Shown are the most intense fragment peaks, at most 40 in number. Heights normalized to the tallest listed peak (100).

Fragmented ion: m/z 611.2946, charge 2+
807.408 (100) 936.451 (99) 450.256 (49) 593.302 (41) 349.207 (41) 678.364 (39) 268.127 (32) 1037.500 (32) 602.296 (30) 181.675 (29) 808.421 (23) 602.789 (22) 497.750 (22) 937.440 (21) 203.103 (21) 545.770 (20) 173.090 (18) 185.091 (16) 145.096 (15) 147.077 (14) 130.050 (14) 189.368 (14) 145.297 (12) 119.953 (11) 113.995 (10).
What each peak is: 349.207 = y3 +TTK, 450.256 = y4 +T, 678.364 = y6 +EV, 807.408 = y7 +E, 936.451 = y8 +E, 1037.500 = y9 +T, 185.091 = b2 +[+42.0106]-AA, 545.770 = y10-H2O 2+, 268.127 = b3-H2O, 602.296 = precursor-H2O 2+, 602.789 = precursor-NH3 2+, 145.096 = int AT-CO, 173.090 = int AT, 203.103 = int TT
Proposed peptides:
* [+42.0106]-AATEEEVTTTK (99%)
PTMs: acetylation on the N-terminus | Precursor mass error: -2.1 ppm | Explained intensity: 72% | Cleavages seen: 6 of 10 | Precursor neutral mass: 1220.575 Da

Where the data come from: Source species: Arabidopsis thaliana. Sample conditions: material: leaf; extract: anti-GFP immunoprecipitate, on-bead tryptic digest. Enzymatic digestion was performed using trypsin. Instrument for these spectra: LTQ Orbitrap.